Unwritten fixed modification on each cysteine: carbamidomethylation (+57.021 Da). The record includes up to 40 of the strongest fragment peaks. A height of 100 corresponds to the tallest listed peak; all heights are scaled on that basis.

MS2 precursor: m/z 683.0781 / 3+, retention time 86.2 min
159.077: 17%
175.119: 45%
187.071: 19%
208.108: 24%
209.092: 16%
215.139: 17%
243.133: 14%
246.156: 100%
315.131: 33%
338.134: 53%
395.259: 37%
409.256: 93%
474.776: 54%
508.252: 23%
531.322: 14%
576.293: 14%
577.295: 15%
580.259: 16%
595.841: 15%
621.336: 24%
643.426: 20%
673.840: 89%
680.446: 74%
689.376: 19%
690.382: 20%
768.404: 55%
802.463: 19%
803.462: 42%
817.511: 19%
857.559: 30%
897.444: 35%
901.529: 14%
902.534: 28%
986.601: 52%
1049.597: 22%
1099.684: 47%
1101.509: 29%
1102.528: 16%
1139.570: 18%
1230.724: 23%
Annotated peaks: 175.119 [y1 +R] | 643.426 [y5] | 857.559 [y7 +TI] | 986.601 [y8 +E] | 1099.684 [y9 +I] | 1230.724 [y10 +M] | 215.139 [b2 +TI] | 680.446 [b6] | 817.511 [b7 +H] | 409.256 [b7++] | 474.776 [b8++ +M] | 531.322 [b9++ +I] | 595.841 [b10++ +E]
Best candidate: TIRIPVHMIETINKLIR
Probability: 0.99
Elemental formula: C92H163N27O23S
Mass error: -0.5 ppm
Explained intensity: 38%
Bond coverage: 8 of 16
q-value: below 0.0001
Neutral mass: 2046.212 Da
Residues whose order the peaks leave open: T1-I2, R3-V6, T11-I12, N13-I16
Apparently also in the isolation window: QPELEFIFDAR, 2+, precursor 682.85. Ions: 246.156 [y2] | 508.252 [y4] | 621.336 [y5] | 768.404 [y6] | 897.444 [y7] | 1139.570 [y9]

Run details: This sample is of Myxococcus xanthus DK 1622 origin. Experimental condition: strain: DK1622 derivative. Digestion protease: trypsin. Instrument used: Q Exactive.